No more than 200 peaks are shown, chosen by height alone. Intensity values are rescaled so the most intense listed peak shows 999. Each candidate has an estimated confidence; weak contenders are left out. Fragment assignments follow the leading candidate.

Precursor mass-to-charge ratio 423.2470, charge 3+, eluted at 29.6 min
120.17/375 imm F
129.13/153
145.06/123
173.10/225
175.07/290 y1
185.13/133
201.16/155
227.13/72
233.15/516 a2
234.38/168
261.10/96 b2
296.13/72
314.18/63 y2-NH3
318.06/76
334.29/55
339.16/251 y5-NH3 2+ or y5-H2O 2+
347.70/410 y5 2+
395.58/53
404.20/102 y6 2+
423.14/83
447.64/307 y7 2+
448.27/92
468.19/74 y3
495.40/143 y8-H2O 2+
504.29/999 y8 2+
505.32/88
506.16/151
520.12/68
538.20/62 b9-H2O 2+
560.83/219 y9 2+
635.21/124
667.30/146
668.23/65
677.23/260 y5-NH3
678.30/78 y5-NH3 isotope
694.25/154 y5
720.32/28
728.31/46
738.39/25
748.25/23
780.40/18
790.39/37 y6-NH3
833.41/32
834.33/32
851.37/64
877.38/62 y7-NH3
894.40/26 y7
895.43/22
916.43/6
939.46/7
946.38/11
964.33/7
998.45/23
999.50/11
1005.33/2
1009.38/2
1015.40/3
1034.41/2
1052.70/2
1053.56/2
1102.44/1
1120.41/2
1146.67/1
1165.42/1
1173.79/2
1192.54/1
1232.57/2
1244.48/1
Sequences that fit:
1. FLLSLPEHRR (very strong, 99%)
PTMs: none | Formula: C58H94N18O14 | Monoisotopic mass: 1266.7197 Da | Matched intensity: 65% | Backbone bonds with an ion: 7 of 9 | Order not shown by the fragments: P6-E7, H8-R9

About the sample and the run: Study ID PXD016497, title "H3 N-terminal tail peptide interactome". The analysed material came from Xenopus laevis. Recorded for this sample: material: egg extract; extract: biotinylated H3.3 N-terminal tail peptide pull-down, streptavidin beads. Proteins were subjected to digestion with trypsin. Instrument: Orbitrap Fusion, HCD. Low-resolution MS/MS; allow 0.5 m/z on fragment masses.